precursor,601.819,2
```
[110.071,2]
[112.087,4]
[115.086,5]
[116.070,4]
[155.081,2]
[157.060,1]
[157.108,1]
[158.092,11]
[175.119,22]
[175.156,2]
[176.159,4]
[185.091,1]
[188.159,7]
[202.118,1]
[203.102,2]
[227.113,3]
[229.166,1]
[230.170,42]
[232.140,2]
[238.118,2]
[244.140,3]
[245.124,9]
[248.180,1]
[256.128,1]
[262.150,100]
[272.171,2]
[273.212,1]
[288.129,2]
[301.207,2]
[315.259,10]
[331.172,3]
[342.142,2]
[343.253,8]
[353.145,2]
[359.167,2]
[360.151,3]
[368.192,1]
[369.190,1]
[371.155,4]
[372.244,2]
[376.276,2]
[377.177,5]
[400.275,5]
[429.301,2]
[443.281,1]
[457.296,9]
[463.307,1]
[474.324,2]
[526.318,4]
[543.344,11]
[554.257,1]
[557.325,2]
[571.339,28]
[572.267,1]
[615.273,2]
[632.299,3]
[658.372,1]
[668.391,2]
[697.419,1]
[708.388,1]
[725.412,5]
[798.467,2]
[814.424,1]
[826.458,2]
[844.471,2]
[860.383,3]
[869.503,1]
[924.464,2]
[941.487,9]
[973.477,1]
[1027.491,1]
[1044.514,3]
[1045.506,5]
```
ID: (tmt)-LGGNPGTN(deam)SR
Confidence: 99%
Lower-ranked matches: none
Mods: a TMT 6/10/11-plex tag on the N-terminus and deamidation on N8 | Calculated monoisotopic mass: 1201.6254 Da | Intensity explained: 79% | Bonds covered: 9 of 9 | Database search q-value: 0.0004 | Protein: SWI/SNF-related matrix-associated actin-dependent regulator of chromatin subfamily E member 1 (SMARCE1, Q969G3) | Protein's organism: Homo sapiens
Fragment assignments: Imm-R-NH3 = 112.087; PG internal = 155.081; y1-H2O = 157.108; y1-NH3 = 158.092; y1 = 175.119; whole tag = 230.170; PGT-H2O internal = 238.118; y2-H2O = 244.140; y2-NH3 = 245.124; PGT internal = 256.128; y2 = 262.150; a1 = 315.259; b1 = 343.253; y3-H2O = 359.167; y3-NH3 = 360.151; PGTN(deam) internal = 371.155; y3 = 377.177; b2 = 400.275; a3 = 429.301; b3 = 457.296; a4 = 543.344; b4 = 571.339; y6-NH3 = 615.273; y6 = 632.299; b5 = 668.391; a6 = 697.419; b6-NH3 = 708.388; b6 = 725.412; a7 = 798.467; b7 = 826.458; y9 = 860.383; b8-NH3 = 924.464; b8 = 941.487

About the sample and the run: The sample was sourced from Homo sapiens. Sample conditions: strain: KKU-213; material: biliary tract cancer cells; extract: whole proteome. Proteolysis: trypsin. Instrument of acquisition: Q Exactive.